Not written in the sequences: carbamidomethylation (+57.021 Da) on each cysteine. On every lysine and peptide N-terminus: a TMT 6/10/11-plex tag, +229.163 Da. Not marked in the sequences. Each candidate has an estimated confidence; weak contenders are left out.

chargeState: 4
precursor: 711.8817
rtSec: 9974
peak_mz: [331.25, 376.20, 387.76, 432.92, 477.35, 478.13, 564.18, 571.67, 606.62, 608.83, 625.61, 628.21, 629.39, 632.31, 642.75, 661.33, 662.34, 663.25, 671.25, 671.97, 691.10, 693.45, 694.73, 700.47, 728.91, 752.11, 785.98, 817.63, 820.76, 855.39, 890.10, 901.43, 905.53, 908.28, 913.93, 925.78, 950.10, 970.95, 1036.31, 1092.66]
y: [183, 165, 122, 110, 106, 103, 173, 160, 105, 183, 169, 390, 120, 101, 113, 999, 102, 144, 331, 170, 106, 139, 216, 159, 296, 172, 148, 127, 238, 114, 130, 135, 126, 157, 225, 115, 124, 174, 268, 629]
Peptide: LM(ox)SSMLSM(ox)LSGQIADIMLPSTK
Reliability: 40%
Competing matches: LMSSM(ox)LSM(ox)LSGQIADIMLPSTK (35%); LM(ox)SSM(ox)LSMLSGQIADIMLPSTK (15%)
Species: Paratrimastix pyriformis; Measured neutral mass: 2843.498 Da
Annotation for the first candidate:
331.25  y4^2
376.20  y1
387.76  y5^2
477.35  y2
564.18  y3
628.21  b9^2
661.33  y4
662.34  y4+i
700.47  b11^2
752.11  y12^2
820.76  b13^2
905.53  y6
908.28  b6
913.93  b15^2
925.78  y15^2
1036.31  b17^2
1092.66  b18^2

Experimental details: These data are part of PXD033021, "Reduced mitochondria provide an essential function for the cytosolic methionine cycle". Species: Paratrimastix pyriformis. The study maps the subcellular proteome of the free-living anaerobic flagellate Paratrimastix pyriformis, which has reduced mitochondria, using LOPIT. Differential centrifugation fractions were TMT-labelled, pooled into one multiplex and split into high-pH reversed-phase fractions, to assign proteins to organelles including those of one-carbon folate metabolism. The digesting enzyme was trypsin. Precursors were fragmented using CID; instrument: Orbitrap Fusion. Fragment tolerance: 0.5 m/z.